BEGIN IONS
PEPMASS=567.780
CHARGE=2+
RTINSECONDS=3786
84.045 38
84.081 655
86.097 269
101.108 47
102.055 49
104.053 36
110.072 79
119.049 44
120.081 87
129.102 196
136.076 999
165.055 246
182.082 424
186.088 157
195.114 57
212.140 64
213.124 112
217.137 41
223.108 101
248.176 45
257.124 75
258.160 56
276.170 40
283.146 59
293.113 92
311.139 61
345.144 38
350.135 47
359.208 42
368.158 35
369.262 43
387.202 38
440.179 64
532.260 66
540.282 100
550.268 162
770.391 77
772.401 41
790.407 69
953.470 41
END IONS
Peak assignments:
m/z 182.082: y1
m/z 345.144: y2
m/z 276.170: b2
m/z 790.407: b7
m/z 953.470: b8
m/z 258.160: b2-H2O
m/z 772.401: b7-H2O
m/z 101.108: a1
m/z 248.176: a2
m/z 186.088: internal-NA
m/z 84.045: Imm-E-H2O
m/z 84.081: Imm-K-NH3
m/z 86.097: Imm-L/I
m/z 102.055: Imm-E
m/z 120.081: Imm-F
m/z 136.076: Imm-Y
Peptide call: KFLNAESYY, 0.90
Explained intensity: 61%

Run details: The specimen is from Homo sapiens. Conditions of this sample: extract: MHC class I immunoprecipitated peptides. Enzyme field: none; sample not digested. Instrument: orbitrap.